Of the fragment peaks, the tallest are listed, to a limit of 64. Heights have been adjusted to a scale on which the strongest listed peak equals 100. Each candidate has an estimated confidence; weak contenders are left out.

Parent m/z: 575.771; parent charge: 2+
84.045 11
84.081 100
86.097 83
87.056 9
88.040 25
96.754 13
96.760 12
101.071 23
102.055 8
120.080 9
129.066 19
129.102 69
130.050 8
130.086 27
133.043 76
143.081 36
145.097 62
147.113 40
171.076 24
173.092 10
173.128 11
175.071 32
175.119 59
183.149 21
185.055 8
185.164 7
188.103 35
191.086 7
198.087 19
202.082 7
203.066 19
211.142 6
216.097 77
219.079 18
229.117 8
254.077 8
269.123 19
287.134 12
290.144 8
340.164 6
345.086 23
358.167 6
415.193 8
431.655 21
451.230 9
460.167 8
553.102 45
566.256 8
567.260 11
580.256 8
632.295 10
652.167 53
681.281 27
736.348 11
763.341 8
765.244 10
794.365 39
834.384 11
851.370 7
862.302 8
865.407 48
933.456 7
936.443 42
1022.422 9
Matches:
  KGNDGVC(+57.02)C(+57.02)IK: 90%
PTMs: carbamidomethylation on C7 and carbamidomethylation on C8
Backbone bonds with an ion: 6 of 9
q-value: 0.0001
Protein match: Profilin (TRIADDRAFT_35180, B3RIX1)
Protein positions: 84-93
Residues whose order the peaks leave open: G2-N3, C7-I9
Identified fragments: 84.081 is imm(K-NH3) | 86.097 is imm(L/I) | 87.056 is imm(N) | 88.040 is imm(D) | 129.102 is y1-H2O | 130.086 is y1-NH3 | 133.043 is imm(C(cam)) | 147.113 is y1 | 340.164 is y5(2+) | 415.193 is b4 | 567.260 is precursor-NH3(2+) | 580.256 is y4 | 736.348 is y6 | 851.370 is y7 | 1022.422 is y9

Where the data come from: Origin (species): Trichoplax sp. H2. The sample: material: whole animals. Peptides were generated by digestion with trypsin. MS/MS on Q Exactive, fragmentation by HCD.